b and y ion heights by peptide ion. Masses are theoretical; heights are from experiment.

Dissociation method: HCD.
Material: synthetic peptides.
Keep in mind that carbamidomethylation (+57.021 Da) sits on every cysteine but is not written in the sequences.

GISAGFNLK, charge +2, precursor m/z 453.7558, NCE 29
147.113, int 10.1 (y1);
171.113, int 31.7 (b2);
258.145, int 5.6 (b3);
325.187, int 3.1 (y6++);
425.245, int 4.8 (y8++);
649.367, int 15.0 (y6);
736.399, int 100.0 (y7)

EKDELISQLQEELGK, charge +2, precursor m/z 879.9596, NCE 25
147.113, int 3.4 (y1);
204.134, int 21.9 (y2);
258.145, int 4.5 (b2);
317.218, int 14.6 (y3);
373.172, int 11.4 (b3);
446.261, int 11.7 (y4);
502.214, int 10.7 (b4);
575.304, int 12.7 (y5);
615.298, int 17.5 (b5);
703.362, int 14.9 (y6);
721.854, int 3.1 (b12++);
728.383, int 37.6 (b6);
778.396, int 1.0 (b13++);
815.415, int 14.7 (b7);
815.438, int 14.7 (y14++);
816.446, int 20.8 (y7);
943.473, int 8.8 (b8);
944.505, int 14.0 (y8);
1031.537, int 100.0 (y9);
1056.557, int 8.6 (b9);
1144.621, int 39.8 (y10);
1184.616, int 5.3 (b10);
1257.705, int 13.4 (y11);
1313.658, int 5.6 (b11);
1386.747, int 6.5 (y12);
1442.701, int 5.8 (b12);
1501.774, int 13.1 (y13);
1555.785, int 7.2 (b13);
1612.807, int 0.8 (b14)

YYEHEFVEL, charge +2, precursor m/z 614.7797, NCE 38
132.102, int 85.3 (y1);
261.145, int 4.5 (y2);
327.134, int 9.9 (b2);
361.643, int 5.3 (b5++);
456.177, int 5.0 (b3);
593.235, int 43.5 (b4);
722.278, int 100.0 (b5);
869.346, int 58.0 (b6);
968.415, int 11.3 (b7);
1097.457, int 2.0 (b8)

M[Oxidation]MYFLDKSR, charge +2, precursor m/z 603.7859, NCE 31
175.119, int 8.1 (y1);
262.151, int 8.2 (y2);
279.083, int 35.7 (b2);
309.682, int 2.0 (y5++);
383.216, int 5.7 (y6++);
390.246, int 32.1 (y3);
442.146, int 38.1 (b3);
464.748, int 19.2 (y7++);
505.273, int 28.1 (y4);
530.268, int 6.7 (y8++);
589.215, int 3.1 (b4);
618.357, int 44.5 (y5);
765.425, int 89.6 (y6);
928.489, int 100.0 (y7);
1059.529, int 15.9 (y8)

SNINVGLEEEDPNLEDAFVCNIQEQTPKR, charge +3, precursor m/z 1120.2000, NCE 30
175.119, int 25.4 (y1);
202.082, int 100.0 (b2);
315.166, int 31.2 (b3);
400.267, int 41.0 (y3);
429.209, int 29.8 (b4);
500.283, int 7.1 (y8++);
501.314, int 19.2 (y4);
528.278, int 27.1 (b5);
585.299, int 5.2 (b6);
629.373, int 15.5 (y5);
637.320, int 3.7 (y10++);
686.854, int 4.4 (y11++);
758.416, int 21.2 (y6);
795.906, int 3.8 (y13++);
853.420, int 2.8 (y14++);
886.474, int 32.9 (y7);
999.558, int 15.5 (y8);
1080.031, int 30.4 (y18++);
1113.601, int 13.2 (y9);
1137.545, int 3.0 (y19++);
1273.632, int 46.9 (y10);
1331.109, int 2.5 (y22++);
1372.700, int 24.7 (y11);
1519.769, int 15.8 (y12);
1590.806, int 13.2 (y13);
1705.833, int 10.9 (y14);
1834.875, int 5.8 (y15)

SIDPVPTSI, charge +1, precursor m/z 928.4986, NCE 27
132.102, int 0.9 (y1);
201.123, int 2.4 (b2);
219.134, int 3.7 (y2);
316.150, int 5.5 (b3);
320.182, int 2.8 (y3);
413.203, int 14.5 (b4);
417.234, int 100.0 (y4);
512.271, int 10.2 (b5);
516.303, int 1.4 (y5);
609.324, int 1.1 (b6);
613.356, int 15.0 (y6);
710.372, int 2.6 (b7);
728.383, int 3.8 (y7);
797.404, int 3.2 (b8)

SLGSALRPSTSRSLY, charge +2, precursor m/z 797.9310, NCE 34
182.081, int 12.0 (y1);
201.123, int 35.0 (b2);
258.145, int 17.9 (b3);
295.165, int 8.6 (y2);
345.177, int 8.0 (b4);
416.214, int 8.9 (b5);
455.735, int 2.2 (y8++);
529.285, int 5.4 (b11++);
529.298, int 5.4 (b6);
533.786, int 5.2 (y9++);
538.298, int 2.8 (y4);
590.328, int 5.1 (y10++);
607.336, int 45.9 (b12++);
625.330, int 4.1 (y5);
625.846, int 4.4 (y11++);
650.852, int 22.1 (b13++);
669.362, int 3.7 (y12++);
685.399, int 34.2 (b7);
697.873, int 3.4 (y13++);
707.394, int 21.7 (b14++);
726.378, int 4.6 (y6);
754.415, int 2.9 (y14++);
813.410, int 4.9 (y7);
869.484, int 3.2 (b9);
910.463, int 100.0 (y8);
970.532, int 4.2 (b10);
1057.564, int 3.4 (b11);
1066.564, int 2.7 (y9)